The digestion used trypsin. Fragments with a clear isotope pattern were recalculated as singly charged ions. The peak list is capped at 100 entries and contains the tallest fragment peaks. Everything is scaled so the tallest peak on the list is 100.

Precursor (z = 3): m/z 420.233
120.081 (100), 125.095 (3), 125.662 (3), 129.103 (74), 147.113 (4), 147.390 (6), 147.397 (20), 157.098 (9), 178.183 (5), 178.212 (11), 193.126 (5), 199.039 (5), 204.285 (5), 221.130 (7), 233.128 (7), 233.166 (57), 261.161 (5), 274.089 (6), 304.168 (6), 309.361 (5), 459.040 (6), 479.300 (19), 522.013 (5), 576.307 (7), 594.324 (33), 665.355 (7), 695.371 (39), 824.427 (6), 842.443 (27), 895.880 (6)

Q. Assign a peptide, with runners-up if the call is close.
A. GVFLFTN[Deamidated]GFKK
Probability: 0.99
Not ruled out: none found

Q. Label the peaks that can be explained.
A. 120.081: imm. F; 129.103: a2; 147.113: y1; 157.098: b2; 233.166: int. FL-CO; 261.161: int. FL; 304.168: b3; 479.300: y4; 594.324: y5; 665.355: b6; 695.371: y6; 824.427: y7-H2O; 842.443: y7